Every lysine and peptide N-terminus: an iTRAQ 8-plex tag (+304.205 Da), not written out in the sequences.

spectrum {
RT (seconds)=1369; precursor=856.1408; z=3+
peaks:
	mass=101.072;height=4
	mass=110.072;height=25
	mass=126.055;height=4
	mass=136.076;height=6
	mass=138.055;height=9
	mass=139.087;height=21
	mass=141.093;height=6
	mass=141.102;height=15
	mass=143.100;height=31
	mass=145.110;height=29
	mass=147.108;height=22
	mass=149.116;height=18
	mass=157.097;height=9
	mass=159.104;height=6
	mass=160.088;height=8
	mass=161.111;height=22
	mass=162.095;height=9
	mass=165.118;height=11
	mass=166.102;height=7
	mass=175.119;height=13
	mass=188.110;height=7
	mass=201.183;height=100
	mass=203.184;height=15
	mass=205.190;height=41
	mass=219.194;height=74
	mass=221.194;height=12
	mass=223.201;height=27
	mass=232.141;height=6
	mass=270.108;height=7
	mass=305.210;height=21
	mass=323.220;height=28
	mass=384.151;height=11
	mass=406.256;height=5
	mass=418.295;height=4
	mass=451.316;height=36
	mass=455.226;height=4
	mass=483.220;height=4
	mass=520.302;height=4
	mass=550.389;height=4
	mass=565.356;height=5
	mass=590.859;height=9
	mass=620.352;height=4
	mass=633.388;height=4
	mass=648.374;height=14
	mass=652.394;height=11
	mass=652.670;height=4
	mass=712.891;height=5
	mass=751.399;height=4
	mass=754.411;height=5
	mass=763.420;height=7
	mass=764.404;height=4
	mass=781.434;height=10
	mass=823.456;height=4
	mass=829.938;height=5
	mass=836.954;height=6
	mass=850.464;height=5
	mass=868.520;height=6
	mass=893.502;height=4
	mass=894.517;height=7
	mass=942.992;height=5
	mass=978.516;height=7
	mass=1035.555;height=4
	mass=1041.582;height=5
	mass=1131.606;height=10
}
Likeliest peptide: TNLKDDETFIESNK, secure
Molecular formula: C91[13C]21H184N27[15N]3O37
Theoretical neutral mass: 2565.4054 Da
Precursor error: -1.9 ppm
Bond coverage: 12 of 13
Taxon: Acanthochromis polyacanthus
Observed mass: 2565.401 Da
Stretches of unproven order: K4-D5
Peak labels:
  451.316 y1
  565.356 y2
  652.394 y3
  781.434 y4
  894.517 y5
  1041.582 y6
  406.256 b1
  520.302 b2
  633.388 b3
  590.859 b5^2+
  648.374 b6^2+
  712.891 b7^2+
  763.420 b8^2+
  836.954 b9^2+
  893.502 b10^2+
  764.404 y4-NH3
  754.411 b8-H2O^2+
  850.464 precursor-NH3^3+
  305.210 tag ion

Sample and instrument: The sample analysed here came from Acanthochromis polyacanthus. Protease: trypsin. Spectra from Q Exactive HF.